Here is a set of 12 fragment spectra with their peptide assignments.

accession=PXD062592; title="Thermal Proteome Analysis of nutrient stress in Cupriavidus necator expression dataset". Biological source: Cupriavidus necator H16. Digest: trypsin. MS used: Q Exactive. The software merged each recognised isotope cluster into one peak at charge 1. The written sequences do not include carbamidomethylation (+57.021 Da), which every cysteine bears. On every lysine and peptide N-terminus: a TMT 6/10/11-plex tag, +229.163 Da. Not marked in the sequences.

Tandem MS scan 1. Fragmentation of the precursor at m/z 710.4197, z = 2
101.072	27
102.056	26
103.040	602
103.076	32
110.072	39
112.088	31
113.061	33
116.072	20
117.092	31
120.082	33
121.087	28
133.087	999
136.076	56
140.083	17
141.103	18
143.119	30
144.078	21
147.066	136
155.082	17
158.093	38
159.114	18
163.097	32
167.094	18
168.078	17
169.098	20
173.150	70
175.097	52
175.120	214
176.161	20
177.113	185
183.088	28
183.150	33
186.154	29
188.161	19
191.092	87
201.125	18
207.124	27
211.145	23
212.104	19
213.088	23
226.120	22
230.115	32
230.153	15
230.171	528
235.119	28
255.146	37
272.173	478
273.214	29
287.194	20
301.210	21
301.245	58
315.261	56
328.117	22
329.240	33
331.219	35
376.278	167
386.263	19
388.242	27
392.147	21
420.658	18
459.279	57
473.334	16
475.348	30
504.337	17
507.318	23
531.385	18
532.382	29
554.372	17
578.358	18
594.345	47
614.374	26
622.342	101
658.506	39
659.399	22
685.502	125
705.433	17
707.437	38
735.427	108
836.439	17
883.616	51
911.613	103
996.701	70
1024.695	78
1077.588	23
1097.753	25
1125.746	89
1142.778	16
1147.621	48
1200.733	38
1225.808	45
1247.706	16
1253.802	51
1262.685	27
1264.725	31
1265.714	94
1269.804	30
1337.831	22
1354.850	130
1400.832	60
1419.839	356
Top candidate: IIQEEAMK [90%]
Taxon: Cupriavidus necator
Labelled peaks: 101.072 imm. Q, 102.056 imm. E, 230.171 intact tag, 315.261 a(1), 376.278 y(1), 507.318 y(2), 578.358 y(3), 836.439 y(5), 1077.588 y(7), 1419.839 prec

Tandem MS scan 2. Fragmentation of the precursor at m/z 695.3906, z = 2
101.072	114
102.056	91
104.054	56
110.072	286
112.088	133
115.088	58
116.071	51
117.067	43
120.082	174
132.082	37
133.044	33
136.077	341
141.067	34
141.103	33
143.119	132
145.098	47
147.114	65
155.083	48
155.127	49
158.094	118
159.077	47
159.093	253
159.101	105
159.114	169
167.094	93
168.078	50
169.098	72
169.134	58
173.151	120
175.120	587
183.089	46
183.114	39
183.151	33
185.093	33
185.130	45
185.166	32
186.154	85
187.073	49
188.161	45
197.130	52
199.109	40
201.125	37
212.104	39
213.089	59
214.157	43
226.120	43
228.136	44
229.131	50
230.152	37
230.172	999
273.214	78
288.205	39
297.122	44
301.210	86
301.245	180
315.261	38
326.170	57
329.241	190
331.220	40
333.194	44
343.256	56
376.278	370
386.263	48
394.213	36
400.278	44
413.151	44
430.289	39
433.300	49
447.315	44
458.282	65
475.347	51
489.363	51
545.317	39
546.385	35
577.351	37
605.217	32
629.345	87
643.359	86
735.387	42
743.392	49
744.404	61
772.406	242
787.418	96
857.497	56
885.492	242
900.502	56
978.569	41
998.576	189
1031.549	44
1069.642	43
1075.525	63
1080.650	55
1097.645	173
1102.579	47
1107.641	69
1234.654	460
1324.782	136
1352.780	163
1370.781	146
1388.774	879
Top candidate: ESVQNLMAIR [90%]
Taxon: Cupriavidus necator
Labelled peaks: 101.072 imm. Q, 102.056 imm. E, 104.054 imm. M, 112.088 imm. R-NH3, 158.094 y(1)-NH3, 175.120 y(1), 230.172 intact tag, 288.205 y(2), 331.220 a(1), 545.317 b(3), 787.418 b(5), 900.502 b(6), 1031.549 b(7), 1102.579 b(8)

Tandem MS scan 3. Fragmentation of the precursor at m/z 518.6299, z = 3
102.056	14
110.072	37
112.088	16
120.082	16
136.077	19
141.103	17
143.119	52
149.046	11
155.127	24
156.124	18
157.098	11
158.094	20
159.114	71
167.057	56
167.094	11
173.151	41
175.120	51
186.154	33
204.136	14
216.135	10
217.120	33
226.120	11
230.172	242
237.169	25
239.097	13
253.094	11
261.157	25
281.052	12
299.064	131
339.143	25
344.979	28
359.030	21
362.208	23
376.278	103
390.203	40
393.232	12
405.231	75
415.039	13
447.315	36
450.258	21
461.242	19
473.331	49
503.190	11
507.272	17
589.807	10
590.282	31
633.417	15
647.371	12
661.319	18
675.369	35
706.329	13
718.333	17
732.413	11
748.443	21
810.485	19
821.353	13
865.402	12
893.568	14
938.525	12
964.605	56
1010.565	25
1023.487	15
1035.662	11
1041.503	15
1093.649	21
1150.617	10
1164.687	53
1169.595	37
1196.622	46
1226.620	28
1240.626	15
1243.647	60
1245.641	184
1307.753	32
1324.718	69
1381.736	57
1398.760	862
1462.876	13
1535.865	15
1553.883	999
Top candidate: CAEACKK [90%]
Taxon: Cupriavidus necator
Labelled peaks: 102.056 imm. E, 230.172 intact tag, 362.208 a(1), 376.278 y(1), 390.203 b(1), 461.242 b(2), 589.807 b(6)++, 590.282 b(3), 661.319 b(4), 821.353 b(5), 893.568 y(3), 964.605 y(4), 1093.649 y(5), 1164.687 y(6), 1553.883 prec

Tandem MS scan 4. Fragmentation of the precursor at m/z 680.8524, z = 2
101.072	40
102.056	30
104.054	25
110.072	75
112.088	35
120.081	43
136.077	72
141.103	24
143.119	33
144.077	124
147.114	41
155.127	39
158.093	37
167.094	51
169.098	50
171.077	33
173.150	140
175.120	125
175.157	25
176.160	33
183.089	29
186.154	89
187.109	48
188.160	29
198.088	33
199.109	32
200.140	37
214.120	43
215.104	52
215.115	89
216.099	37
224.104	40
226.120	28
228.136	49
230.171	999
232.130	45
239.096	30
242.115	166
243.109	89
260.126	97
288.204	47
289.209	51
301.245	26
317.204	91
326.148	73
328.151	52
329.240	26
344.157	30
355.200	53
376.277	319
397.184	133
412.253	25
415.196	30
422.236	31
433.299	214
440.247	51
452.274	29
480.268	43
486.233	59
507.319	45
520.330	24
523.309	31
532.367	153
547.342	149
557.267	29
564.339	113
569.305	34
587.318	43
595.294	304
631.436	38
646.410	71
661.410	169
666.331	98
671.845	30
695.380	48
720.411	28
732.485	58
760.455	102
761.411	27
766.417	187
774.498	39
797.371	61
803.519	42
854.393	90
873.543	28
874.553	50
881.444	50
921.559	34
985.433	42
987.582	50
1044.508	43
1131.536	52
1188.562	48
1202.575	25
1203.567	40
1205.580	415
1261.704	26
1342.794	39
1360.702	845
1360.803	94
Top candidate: SYDAMGMK [99%]
Taxon: Cupriavidus necator
Labelled peaks: 104.054 imm. M, 136.077 imm. Y, 230.171 intact tag, 289.209 a(1), 317.204 b(1), 376.277 y(1), 452.274 a(2), 480.268 b(2), 507.319 y(2), 564.339 y(3), 595.294 b(3), 666.331 b(4), 671.845 prec-H2O++, 695.380 y(4), 766.417 y(5), 797.371 b(5), 854.393 b(6), 881.444 y(6), 985.433 b(7), 1044.508 y(7), 1360.702 prec

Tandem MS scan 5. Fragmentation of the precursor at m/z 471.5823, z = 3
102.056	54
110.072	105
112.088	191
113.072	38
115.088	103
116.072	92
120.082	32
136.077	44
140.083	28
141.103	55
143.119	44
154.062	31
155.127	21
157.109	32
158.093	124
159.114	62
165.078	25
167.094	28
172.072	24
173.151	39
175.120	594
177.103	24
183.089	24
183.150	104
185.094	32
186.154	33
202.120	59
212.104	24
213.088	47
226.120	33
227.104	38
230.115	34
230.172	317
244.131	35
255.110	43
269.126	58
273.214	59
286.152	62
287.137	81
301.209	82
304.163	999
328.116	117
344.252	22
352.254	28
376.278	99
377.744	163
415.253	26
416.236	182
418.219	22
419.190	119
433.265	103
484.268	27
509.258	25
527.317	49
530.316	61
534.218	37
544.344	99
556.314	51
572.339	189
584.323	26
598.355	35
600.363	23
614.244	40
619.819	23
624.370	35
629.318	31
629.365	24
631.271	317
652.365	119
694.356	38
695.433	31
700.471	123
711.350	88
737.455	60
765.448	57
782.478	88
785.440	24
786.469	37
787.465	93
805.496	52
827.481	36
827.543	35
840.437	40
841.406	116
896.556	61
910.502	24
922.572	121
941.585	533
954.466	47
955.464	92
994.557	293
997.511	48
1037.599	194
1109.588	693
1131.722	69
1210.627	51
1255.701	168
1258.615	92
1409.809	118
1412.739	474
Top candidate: ADRPIPDDER [99%]
Taxon: Cupriavidus necator
Labelled peaks: 102.056 imm. E, 112.088 imm. R-NH3, 157.109 y(1)-H2O, 158.093 y(1)-NH3, 175.120 y(1), 185.094 int PD-CO, 213.088 int PD, 230.172 intact tag, 273.214 a(1), 286.152 y(2)-H2O, 287.137 y(2)-NH3, 301.209 b(1), 304.163 y(2), 328.116 int PDD, 416.236 b(2), 419.190 y(3), 534.218 y(4), 544.344 a(3), 572.339 b(3), 614.244 y(5)-NH3, 619.819 b(9)++, 631.271 y(5), 652.365 b(4)-NH3, 765.448 b(5)-NH3, 782.478 b(5), 841.406 y(7), 994.557 b(7), 997.511 y(8), 1109.588 b(8), 1412.739 prec

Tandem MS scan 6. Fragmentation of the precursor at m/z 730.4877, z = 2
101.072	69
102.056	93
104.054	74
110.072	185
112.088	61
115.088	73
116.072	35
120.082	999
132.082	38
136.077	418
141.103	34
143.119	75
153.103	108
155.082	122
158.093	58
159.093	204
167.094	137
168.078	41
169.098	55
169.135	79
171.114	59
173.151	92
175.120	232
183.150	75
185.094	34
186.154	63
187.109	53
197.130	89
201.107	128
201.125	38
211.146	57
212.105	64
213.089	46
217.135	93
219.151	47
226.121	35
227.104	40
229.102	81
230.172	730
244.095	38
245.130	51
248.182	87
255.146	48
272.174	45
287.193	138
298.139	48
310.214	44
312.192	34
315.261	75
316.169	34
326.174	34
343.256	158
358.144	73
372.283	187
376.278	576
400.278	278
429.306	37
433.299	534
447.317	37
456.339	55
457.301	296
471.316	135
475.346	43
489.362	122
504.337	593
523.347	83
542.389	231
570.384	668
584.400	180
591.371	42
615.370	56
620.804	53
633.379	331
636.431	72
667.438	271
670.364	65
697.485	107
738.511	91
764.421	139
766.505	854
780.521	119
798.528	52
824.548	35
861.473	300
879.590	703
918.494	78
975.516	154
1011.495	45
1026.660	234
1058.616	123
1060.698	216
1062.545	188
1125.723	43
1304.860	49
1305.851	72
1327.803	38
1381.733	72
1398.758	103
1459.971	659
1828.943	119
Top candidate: GIPTLILFK [95%]
Taxon: Cupriavidus necator
Labelled peaks: 120.082 imm. F, 230.172 intact tag, 287.193 b(1), 372.283 a(2), 376.278 y(1), 400.278 b(2), 523.347 y(2), 636.431 y(3), 824.548 b(6), 1060.698 y(7), 1459.971 prec

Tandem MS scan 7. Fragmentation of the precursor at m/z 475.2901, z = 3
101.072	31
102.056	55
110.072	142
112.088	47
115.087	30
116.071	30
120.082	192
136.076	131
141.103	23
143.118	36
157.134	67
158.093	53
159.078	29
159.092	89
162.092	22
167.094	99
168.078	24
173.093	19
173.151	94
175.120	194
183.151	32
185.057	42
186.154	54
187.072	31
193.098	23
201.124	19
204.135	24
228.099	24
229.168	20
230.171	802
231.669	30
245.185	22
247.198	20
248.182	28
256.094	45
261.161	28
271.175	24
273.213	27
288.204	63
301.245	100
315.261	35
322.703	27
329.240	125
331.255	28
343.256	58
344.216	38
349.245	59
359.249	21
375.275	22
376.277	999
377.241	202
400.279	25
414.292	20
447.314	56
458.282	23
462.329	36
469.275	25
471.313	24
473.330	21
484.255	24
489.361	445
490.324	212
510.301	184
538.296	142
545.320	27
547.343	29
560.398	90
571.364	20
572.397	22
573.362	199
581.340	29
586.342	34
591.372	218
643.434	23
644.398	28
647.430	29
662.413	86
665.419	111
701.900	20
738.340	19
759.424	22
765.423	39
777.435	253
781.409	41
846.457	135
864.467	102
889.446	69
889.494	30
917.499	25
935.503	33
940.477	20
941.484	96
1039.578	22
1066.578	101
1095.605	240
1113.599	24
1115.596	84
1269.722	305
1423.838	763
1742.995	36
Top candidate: FITADSAIK [99%]
Labelled peaks: 120.082 imm. F, 230.171 intact tag, 245.185 y(2)++, 349.245 a(1), 359.249 y(1)-NH3, 376.277 y(1), 377.241 b(1), 462.329 a(2), 489.361 y(2), 490.324 b(2), 560.398 y(3), 573.362 b(3)-H2O, 591.372 b(3), 644.398 b(4)-H2O, 647.430 y(4), 662.413 b(4), 759.424 b(5)-H2O, 777.435 b(5), 846.457 b(6)-H2O, 864.467 b(6), 917.499 b(7)-H2O, 935.503 b(7)

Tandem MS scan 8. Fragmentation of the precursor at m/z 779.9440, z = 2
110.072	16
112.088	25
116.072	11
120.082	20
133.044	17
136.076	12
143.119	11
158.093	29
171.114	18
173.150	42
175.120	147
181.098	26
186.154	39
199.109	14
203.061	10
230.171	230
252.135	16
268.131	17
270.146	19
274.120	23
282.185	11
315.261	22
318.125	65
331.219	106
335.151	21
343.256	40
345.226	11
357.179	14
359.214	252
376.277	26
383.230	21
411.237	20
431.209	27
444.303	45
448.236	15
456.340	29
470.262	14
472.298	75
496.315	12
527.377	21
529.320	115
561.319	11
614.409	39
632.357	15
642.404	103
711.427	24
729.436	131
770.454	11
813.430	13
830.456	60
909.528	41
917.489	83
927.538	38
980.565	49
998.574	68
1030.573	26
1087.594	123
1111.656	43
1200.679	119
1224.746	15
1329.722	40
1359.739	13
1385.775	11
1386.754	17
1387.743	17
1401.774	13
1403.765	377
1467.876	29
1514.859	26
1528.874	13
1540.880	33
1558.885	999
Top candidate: EIGISPTALLCR [99%]
Taxon: Cupriavidus necator
Labelled peaks: 112.088 imm. R-NH3, 133.044 imm. C(cam), 143.119 int IG-CO, 158.093 y(1)-NH3, 171.114 int IG, 175.120 y(1), 181.098 int PT-H2O, 199.109 int PT, 230.171 intact tag, 252.135 int PTA-H2O, 270.146 int PTA, 274.120 int LC, 318.125 y(2)-NH3, 331.219 a(1), 335.151 y(2), 357.179 int SPTA, 359.214 b(1), 383.230 int PTAL, 431.209 y(3)-NH3, 444.303 a(2), 448.236 y(3), 472.298 b(2), 496.315 int PTALL, 529.320 b(3), 561.319 y(4), 614.409 a(4), 632.357 y(5), 642.404 b(4), 711.427 b(5)-H2O, 729.436 b(5), 813.430 y(7)-NH3, 830.456 y(7), 909.528 b(7)-H2O, 917.489 y(8), 927.538 b(7), 980.565 b(8)-H2O, 998.574 b(8), 1030.573 y(9), 1087.594 y(10), 1111.656 b(9), 1200.679 y(11), 1224.746 b(10), 1558.885 prec

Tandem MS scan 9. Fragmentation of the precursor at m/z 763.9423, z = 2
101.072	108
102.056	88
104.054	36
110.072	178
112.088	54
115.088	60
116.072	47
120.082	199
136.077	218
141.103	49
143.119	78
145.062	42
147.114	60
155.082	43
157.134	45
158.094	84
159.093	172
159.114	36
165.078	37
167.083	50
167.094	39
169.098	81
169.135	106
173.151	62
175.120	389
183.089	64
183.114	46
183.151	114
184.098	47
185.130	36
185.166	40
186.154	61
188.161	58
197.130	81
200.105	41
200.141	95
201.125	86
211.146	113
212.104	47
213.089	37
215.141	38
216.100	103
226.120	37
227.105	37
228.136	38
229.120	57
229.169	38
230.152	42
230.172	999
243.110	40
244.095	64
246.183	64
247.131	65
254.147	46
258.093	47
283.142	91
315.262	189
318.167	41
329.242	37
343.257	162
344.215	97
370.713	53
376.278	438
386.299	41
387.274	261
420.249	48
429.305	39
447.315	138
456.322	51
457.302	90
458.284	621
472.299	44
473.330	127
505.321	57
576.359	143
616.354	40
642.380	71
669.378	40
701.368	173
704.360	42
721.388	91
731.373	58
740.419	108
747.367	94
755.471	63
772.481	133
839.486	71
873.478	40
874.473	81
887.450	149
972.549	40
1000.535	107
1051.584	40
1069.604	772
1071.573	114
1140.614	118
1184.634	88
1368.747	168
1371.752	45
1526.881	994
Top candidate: IDPNAVVSDLVR [99%]
Labelled peaks: 112.088 imm. R-NH3, 158.094 y(1)-NH3, 175.120 y(1), 230.172 intact tag, 283.142 int PNA, 315.262 a(1), 343.257 b(1), 387.274 y(3), 458.284 b(2), 669.378 b(4), 740.419 b(5), 839.486 b(6), 972.549 y(9), 1051.584 y(10)-H2O, 1069.604 y(10), 1140.614 b(9), 1184.634 y(11), 1526.881 prec

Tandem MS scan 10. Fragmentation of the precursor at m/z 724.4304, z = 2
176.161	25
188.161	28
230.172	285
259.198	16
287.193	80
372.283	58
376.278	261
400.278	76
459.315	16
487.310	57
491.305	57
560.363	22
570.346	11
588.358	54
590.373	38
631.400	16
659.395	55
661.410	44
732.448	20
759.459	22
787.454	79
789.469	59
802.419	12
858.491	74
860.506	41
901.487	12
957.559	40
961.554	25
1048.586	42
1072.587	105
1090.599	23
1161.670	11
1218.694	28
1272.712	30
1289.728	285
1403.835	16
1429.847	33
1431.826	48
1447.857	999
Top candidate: GLSTAGAAVDK [99%]
Taxon: Cupriavidus necator
Labelled peaks: 230.172 intact tag, 259.198 a(1), 287.193 b(1), 372.283 a(2), 376.278 y(1), 400.278 b(2), 459.315 a(3), 487.310 b(3), 491.305 y(2), 560.363 a(4), 570.346 b(4)-H2O, 588.358 b(4), 590.373 y(3), 631.400 a(5), 659.395 b(5), 661.410 y(4), 732.448 y(5), 759.459 a(7), 787.454 b(7), 789.469 y(6), 858.491 b(8), 860.506 y(7), 957.559 b(9), 961.554 y(8), 1048.586 y(9), 1072.587 b(10), 1161.670 y(10), 1447.857 prec

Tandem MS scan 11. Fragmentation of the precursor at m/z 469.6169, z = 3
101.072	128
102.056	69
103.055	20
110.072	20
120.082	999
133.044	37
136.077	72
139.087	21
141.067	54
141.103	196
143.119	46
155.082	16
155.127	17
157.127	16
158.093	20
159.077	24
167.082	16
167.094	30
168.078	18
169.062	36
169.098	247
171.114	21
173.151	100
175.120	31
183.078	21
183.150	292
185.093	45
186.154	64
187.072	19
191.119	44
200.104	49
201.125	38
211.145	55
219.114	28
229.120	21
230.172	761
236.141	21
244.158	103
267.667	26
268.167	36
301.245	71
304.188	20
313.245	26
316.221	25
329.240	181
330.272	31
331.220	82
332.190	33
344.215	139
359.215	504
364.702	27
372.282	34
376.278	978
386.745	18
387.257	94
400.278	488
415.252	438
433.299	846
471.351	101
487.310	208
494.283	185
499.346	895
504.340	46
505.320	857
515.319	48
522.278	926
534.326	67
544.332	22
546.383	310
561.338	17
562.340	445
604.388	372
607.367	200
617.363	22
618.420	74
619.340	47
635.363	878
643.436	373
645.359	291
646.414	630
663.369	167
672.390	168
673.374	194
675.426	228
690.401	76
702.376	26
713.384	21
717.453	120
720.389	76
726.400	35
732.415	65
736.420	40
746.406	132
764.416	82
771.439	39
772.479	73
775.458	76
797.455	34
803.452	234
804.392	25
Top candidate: EYIPAVEK [95%]
Taxon: Cupriavidus necator
Labelled peaks: 102.056 imm. E, 136.077 imm. Y, 230.172 intact tag, 244.158 y(2)-H2O++, 268.167 int PAV, 331.220 a(1), 359.215 b(1), 376.278 y(1), 386.745 y(5)++, 487.310 y(2)-H2O, 494.283 a(2), 505.320 y(2), 522.278 b(2), 604.388 y(3), 607.367 a(3), 635.363 b(3), 675.426 y(4), 732.415 b(4), 772.479 y(5), 775.458 a(5), 803.452 b(5)
Likely interfering peptide: VAVFAQGEK, 3+, precursor 469.62. Ions: 400.278 b(2), 499.346 b(3), 562.340 y(3), 646.414 b(4), 690.401 y(4), 717.453 b(5)

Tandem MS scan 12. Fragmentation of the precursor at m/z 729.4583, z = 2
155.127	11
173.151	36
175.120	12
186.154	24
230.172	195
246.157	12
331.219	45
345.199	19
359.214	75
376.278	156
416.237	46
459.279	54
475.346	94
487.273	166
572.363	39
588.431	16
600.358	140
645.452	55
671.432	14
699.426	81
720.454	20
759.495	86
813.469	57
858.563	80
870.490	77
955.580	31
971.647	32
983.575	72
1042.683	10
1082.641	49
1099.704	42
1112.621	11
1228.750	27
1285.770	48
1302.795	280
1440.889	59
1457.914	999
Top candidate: EGAIVNGIVK [99%]
Taxon: Cupriavidus necator
Labelled peaks: 230.172 intact tag, 331.219 a(1), 359.214 b(1), 376.278 y(1), 416.237 b(2), 459.279 a(3), 475.346 y(2), 487.273 b(3), 572.363 a(4), 588.431 y(3), 600.358 b(4), 645.452 y(4), 671.432 a(5), 699.426 b(5), 720.454 prec-H2O++, 759.495 y(5), 813.469 b(6), 858.563 y(6), 870.490 b(7), 955.580 a(8), 971.647 y(7), 983.575 b(8), 1042.683 y(8), 1082.641 b(9), 1099.704 y(9), 1457.914 prec